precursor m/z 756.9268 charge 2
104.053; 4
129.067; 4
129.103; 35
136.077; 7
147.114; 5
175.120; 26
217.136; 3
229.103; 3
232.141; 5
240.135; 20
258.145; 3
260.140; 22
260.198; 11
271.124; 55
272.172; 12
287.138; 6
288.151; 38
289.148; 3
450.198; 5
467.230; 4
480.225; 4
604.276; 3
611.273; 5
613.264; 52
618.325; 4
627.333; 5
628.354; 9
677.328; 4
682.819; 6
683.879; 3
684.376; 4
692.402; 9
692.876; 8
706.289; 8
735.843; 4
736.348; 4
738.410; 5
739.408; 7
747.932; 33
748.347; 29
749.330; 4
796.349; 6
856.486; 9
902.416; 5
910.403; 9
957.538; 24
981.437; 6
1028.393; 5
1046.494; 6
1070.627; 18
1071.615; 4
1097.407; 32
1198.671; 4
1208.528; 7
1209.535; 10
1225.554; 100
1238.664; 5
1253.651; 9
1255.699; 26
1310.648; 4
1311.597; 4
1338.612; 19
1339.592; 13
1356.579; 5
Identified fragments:
ion	m/z
y1-H2O	129.103
y1	147.114
b2-H2O	240.135
b2	258.145
y2	260.198
b11-H2O++	618.325
b11++	627.333
y11++	628.354
b12++	683.879
b12++ iso1	684.376
y12++	692.402
b7-H2O	738.410
b7-NH3	739.408
parent-H2O++	747.932
y7	856.486
y8	957.538
y9	1070.627
y10	1198.671
y11-NH3	1238.664
b11	1253.651
y11	1255.699
Top candidate: EKGQLTVPREDLK
ID confidence: very high, 99%
PTMs: none
Calculated mass: 1511.8308 Da
Error: +5.5 ppm
Share of listed intensity explained: 31%
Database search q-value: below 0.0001
Protein: Probable transcriptional regulatory protein DEACI_2344 (DEACI_2344, A0A8S0XXE8)
Taxon: Acididesulfobacillus acetoxydans
Neutral mass: 1511.839 Da

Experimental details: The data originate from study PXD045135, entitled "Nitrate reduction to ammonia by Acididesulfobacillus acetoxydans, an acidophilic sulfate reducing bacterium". The sample was taken from Acididesulfobacillus acetoxydans. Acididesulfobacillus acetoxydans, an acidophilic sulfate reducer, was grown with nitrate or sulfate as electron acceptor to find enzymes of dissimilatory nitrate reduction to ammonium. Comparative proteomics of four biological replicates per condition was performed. Protease for the digest: trypsin. Instrument used: Orbitrap Exploris 480. Fragmentation used: HCD.